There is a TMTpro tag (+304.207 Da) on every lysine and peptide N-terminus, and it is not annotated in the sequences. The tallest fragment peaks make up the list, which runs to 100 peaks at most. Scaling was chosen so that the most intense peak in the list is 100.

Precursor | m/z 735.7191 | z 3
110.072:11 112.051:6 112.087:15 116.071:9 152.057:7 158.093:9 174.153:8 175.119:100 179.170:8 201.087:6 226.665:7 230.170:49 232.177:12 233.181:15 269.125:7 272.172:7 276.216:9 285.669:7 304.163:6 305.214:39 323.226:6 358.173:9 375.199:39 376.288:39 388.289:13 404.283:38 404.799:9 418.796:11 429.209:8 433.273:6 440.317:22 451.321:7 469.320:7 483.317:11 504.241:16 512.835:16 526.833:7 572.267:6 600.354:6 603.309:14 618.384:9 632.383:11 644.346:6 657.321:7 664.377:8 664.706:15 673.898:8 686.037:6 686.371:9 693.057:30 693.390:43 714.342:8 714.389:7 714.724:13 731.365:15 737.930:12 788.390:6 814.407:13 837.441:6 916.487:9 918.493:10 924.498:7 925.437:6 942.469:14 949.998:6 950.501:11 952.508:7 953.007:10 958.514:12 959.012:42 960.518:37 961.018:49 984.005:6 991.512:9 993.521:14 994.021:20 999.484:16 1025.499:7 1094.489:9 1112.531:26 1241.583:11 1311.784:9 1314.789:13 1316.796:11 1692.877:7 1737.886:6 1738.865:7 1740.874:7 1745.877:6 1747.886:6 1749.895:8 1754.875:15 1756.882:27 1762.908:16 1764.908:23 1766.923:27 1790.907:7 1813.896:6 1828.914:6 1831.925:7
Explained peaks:
- y1, 175.12
- y2, 304.16
- y3, 375.20
- y4, 504.24
- y5, 603.31
- y6, 731.37
- b1, 404.28
- b2(2+), 418.80
- b3(2+), 483.32
- b4(2+), 526.83
- b5(2+), 600.35
- b6(2+), 664.38
- y1-NH3, 158.09
- y3-NH3, 358.17
- y6-NH3, 714.34
- y7-CH4SO, 814.41
- y8-CH4SO, 942.47
- y12-CH4SO, 1737.89
- a1, 376.29
- p-CH4SO(3+), 714.39
- imm(R-NH3), 112.09
- tag ion, 305.21
- p-CH4SO(3+) M+1, 714.72
Sequence: VKESM[+15.9949]QM[+15.9949]QVEAER (confidence 0.99)
Modifications: oxidation on M5 and oxidation on M7
Molecular formula: C79[13C]14H159N21[15N]4O31S2
Precursor error: -3.2 ppm
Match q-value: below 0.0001
Observed mass: 2204.135 Da
Residues whose order the peaks leave open: none

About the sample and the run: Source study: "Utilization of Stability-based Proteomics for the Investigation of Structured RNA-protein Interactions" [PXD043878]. The sample was sourced from Homo sapiens. Recorded for this sample: strain: LNCaP; material: nuclear lysate. The proteins underwent trypsin digestion. Fragmentation by HCD; spectra measured on Orbitrap Exploris 480.